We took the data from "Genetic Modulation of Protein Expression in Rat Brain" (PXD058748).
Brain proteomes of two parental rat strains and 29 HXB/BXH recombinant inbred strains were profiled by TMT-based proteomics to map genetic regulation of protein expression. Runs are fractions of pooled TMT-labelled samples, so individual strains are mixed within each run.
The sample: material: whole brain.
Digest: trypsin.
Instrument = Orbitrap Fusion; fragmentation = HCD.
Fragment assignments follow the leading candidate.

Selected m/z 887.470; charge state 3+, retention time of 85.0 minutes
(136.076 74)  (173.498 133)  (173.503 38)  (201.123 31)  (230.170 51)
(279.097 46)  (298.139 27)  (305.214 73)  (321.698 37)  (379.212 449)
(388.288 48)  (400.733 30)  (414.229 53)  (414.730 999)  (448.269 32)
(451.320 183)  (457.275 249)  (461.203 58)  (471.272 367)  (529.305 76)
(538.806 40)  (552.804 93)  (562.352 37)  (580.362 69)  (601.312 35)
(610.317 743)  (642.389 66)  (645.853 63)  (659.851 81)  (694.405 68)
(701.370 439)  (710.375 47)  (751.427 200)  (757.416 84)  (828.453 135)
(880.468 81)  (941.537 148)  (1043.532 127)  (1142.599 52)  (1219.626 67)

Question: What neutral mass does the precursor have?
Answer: It is 2659.388 Da, since (m/z − 1.00728) × 3 gives that value.

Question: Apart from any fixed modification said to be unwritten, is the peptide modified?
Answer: Yes, it bears a TMTpro tag on the N-terminus and a TMTpro tag on K18.

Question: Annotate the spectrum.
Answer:
- y(1), 451.320
- y(2), 580.362
- y(3), 694.405
- y(4), 751.427
- y(5), 880.468
- y(6), 1043.532
- y(7), 1142.599
- b(2), 529.305
- b(3), 642.389
- b(3)^2, 321.698
- b(4), 757.416
- b(4)^2, 379.212
- b(5), 828.453
- b(5)^2, 414.730
- b(6), 941.537
- b(6)^2, 471.272
- b(7)^2, 552.804
- b(8), 1219.626
- b(8)^2, 610.317
- b(9)^2, 659.851
- b(10)^2, 710.375
- y(2)-H2O, 562.352
- b(8)-H2O^2, 601.312
- b(10)-H2O^2, 701.370
- internal VT, 201.123
- internal YD, 279.097
- imm(Y), 136.076
- cleaved tag, 305.214

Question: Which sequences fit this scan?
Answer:
#1 [+304.2071]-SHLDAIYDVTVVYEGNEK[+304.2071] 99%

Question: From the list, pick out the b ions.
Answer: b2, b3, b4, b5, b6, b7, b8, b9 and b10.

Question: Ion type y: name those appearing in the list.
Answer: y1, y2, y3, y4, y5, y6 and y7.

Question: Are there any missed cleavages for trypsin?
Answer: No missed sites.

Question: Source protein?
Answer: 1-acylglycerol-3-phosphate O-acyltransferase 5 (Agpat5, A0ABK0M2Y8), residues 220 to 237.